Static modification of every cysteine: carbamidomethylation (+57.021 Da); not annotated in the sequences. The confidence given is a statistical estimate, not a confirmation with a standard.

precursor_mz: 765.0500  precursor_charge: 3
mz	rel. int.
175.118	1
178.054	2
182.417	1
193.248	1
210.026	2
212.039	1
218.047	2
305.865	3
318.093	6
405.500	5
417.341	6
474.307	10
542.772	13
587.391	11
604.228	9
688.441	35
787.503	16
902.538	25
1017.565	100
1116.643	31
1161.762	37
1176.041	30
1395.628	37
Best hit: SDDFVSLCGPVVDDVTLLSVR
ID confidence: fairly confident, 90%
Alternative assignments: none found
Mods: only the fixed ones
Formula: C99H161N25O35S
Mass error: -1.1 ppm
Matched intensity: 61%
Observed mass: 2292.128 Da
Stretches of unproven order: S1-D3, F4-V11, L18-V20
Identified fragments: y1 +R = 175.12, y4 +LSV = 474.31, y5 +L = 587.39, y6 +T = 688.44, y7 +V = 787.50, y8 +D = 902.54, y9 +D = 1017.57, y10 +V = 1116.64, b3 +SDD = 318.09

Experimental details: Proteins were cut into peptides with trypsin. The measurements were made on Q Exactive.